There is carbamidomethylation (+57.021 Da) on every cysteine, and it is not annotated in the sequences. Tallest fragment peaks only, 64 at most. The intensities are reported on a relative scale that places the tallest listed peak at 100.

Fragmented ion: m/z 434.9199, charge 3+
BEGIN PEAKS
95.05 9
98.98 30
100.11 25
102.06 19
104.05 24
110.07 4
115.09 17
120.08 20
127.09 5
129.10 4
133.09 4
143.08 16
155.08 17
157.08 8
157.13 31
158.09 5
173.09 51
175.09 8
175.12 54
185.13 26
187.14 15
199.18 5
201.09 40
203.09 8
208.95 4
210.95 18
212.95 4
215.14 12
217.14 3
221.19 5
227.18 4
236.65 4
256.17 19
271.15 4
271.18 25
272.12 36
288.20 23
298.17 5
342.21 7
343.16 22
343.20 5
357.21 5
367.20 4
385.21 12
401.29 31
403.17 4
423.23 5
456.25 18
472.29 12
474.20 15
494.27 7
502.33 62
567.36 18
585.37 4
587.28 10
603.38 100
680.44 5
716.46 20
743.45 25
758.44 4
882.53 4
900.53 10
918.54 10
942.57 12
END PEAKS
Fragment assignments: 175.12 -> y1 +R; 288.20 -> y2 +L; 401.29 -> y3 +L; 502.33 -> y4 +T; 603.38 -> y5 +T; 716.46 -> y6 +I; 918.54 -> y8 +AM; 201.09 -> b2 +AE; 272.12 -> b3 +A; 385.21 -> b4 +I; 456.25 -> b5 +A; 587.28 -> b6 +M; 158.09 -> y1-NH3; 271.18 -> y2-NH3; 585.37 -> y5-H2O; 900.53 -> y8-H2O; 367.20 -> b4-H2O; 173.09 -> a2; 357.21 -> a4; 157.13 -> int(AI-CO); 175.09 -> int(AM-CO); 185.13 -> int(AI); 187.14 -> int(IT-CO); 199.18 -> int(LL-CO); 203.09 -> int(AM); 215.14 -> int(IT); 227.18 -> int(LL); 256.17 -> int(AIA); 102.06 -> imm E; 104.05 -> imm M
Assignment: AEAIAMITTLLR, 99%
Chemical formula: C57H103N15O17S; Theoretical neutral mass: 1301.7377 Da; Precursor error: +0.1 ppm; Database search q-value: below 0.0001; Source protein: Cytochrome P450 (FRAAL3061, Q0RLA0); Location: 354-365; Taxon: Frankia alni; Order taken from the database: A1-E2

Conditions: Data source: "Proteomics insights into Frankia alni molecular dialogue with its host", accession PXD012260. The sample is from Frankia alni ACN14a. Sample details: strain: ACN14a. Peptides were generated by digestion with trypsin. Acquired on Q Exactive.